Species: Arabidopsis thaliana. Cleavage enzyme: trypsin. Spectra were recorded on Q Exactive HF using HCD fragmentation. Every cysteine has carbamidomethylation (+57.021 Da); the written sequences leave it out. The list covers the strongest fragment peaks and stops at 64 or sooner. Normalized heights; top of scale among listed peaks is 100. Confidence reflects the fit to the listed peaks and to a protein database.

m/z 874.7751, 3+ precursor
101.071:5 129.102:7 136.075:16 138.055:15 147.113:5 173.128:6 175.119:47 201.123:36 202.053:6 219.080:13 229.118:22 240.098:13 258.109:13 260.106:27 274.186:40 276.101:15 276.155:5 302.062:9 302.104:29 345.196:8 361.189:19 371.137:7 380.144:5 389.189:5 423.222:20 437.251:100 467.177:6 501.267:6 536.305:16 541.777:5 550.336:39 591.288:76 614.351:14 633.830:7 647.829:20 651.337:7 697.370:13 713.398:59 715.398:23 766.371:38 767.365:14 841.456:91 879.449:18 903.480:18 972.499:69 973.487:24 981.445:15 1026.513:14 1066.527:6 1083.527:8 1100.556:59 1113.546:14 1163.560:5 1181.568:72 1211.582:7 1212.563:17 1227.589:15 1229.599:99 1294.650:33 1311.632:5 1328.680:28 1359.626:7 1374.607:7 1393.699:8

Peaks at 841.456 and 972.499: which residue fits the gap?
The gap comes to 131.043. The residue that fits is methionine (M), residue mass 131.040.

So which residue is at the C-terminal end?
Arginine [R].

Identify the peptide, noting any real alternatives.
LSGDKLTSTYDLVEQMQYLYVR
Conf.: almost certain, 99%

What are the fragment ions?
ion	m/z
y1 +R	175.119
y2 +V	274.186
y3 +Y	437.251
y4 +L	550.336
y5 +Y	713.398
y6 +Q	841.456
y7 +M	972.499
y8 +Q	1100.556
y9 +E	1229.599
b2 +LS	201.123
b5 +GDK	501.267
b6 +L	614.351
b7 +T	715.398
b9 +ST	903.480
b11 +YD	1181.568
b11^2	591.288
b12 +L	1294.650
b12^2	647.829
b13^2 +V	697.370
y8-NH3	1083.527
y9-NH3	1212.563
y10-NH3	1311.632
b11-H2O	1163.560
a2	173.128
internal DL	229.118
internal EQ-H2O	240.098
internal EQ	258.109
internal QM	260.106
internal TYD	380.144
internal STYD	467.177
imm(Q)	101.071
imm(Y)	136.075

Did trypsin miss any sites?
1 in total, after K5.

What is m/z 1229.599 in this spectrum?
For m/z 1229.599, the assignment is y9: the last 9 residues (EQMQYLYVR), charge 1+.